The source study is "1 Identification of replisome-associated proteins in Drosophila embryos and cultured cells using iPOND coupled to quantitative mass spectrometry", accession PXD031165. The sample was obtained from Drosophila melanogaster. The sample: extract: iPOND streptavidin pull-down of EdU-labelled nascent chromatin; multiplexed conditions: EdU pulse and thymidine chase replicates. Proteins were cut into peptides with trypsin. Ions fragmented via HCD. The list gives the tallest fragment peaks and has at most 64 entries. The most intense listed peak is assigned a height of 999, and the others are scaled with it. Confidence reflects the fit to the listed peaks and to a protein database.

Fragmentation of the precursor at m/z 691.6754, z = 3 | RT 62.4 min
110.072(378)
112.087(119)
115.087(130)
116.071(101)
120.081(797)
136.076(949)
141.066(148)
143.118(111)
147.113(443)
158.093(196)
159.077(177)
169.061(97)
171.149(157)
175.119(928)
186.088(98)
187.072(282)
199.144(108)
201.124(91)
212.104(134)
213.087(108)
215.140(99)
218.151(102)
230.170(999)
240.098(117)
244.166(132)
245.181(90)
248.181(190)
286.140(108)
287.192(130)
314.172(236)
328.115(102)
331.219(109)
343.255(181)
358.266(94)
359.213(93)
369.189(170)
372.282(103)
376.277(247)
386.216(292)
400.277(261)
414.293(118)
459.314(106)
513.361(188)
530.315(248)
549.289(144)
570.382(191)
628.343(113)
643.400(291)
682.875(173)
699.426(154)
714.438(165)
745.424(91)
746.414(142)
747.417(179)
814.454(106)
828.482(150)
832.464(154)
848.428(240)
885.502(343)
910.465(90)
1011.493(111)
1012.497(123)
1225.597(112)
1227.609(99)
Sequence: (tmt)-KTPDDFEYGYLEPNR
Confidence in the match: about even
Other contenders: K(tmt)TPDDFEYGYLEPNR [less likely]
Observed mass: 2072.004 Da
Explained peaks (top candidate): 112.087 is imm R-17 | 120.081 is imm F | 136.076 is imm Y | 158.093 is y1-17 | 175.119 is y1 | 230.170 is cleaved tag | 328.115 is PDD internal | 358.266 is b1 | 369.189 is y3-17 | 386.216 is y3 | 459.314 is b2 | 628.343 is y5 | 848.428 is y7 | 1011.493 is y8 | 1012.497 is y8 isotope | 1225.597 is b8